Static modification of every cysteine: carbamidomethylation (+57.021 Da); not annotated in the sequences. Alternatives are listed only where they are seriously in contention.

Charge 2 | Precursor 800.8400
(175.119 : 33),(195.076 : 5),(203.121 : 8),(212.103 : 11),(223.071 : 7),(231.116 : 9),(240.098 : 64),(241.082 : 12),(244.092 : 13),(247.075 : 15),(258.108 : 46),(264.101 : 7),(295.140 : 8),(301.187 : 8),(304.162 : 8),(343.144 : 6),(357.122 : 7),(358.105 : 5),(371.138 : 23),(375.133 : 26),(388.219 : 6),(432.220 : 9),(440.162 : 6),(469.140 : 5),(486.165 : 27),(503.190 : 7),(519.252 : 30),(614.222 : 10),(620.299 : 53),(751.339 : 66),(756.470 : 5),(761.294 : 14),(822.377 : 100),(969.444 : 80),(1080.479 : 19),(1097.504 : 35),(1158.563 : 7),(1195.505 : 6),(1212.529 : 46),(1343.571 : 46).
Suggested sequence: EQMDQFAMTSQER
Match probability: 99%
Next best: none in contention
Theoretical neutral mass: 1599.6657 Da
Precursor error: -0.2 ppm
Intensity explained: 88%
Bonds covered: 11 of 12
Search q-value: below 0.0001
Peak labels: 175.119: y1, 240.098: b2-18, 241.082: b2-17, 244.092: internal DQ, 247.075: internal MD, 258.108: b2, 304.162: y2, 371.138: b3-18, 375.133: internal QMD, 432.220: y3, 486.165: b4-18, 503.190: internal QMDQ, 519.252: y4, 614.222: b5-18, 620.299: y5, 751.339: y6, 761.294: b6-18, 822.377: y7, 969.444: y8, 1080.479: y9-17, 1097.504: y9, 1195.505: y10-17, 1212.529: y10, 1343.571: y11

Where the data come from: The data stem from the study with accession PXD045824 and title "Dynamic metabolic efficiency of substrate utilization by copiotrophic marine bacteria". Species in the dataset: Alteromonas macleodii and Ruegeria pomeroyi DSS-3. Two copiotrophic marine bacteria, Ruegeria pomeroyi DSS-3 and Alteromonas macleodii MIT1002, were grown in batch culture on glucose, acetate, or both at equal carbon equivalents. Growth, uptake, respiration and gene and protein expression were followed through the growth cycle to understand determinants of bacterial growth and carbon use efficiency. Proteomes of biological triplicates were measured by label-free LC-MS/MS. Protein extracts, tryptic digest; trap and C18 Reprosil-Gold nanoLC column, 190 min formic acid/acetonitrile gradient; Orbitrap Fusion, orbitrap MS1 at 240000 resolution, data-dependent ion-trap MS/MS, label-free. Sample conditions: strain: DSS-3; material: cells; medium: glucose + acetate. Enzyme used for proteolysis: trypsin. Spectrometer: Orbitrap Fusion.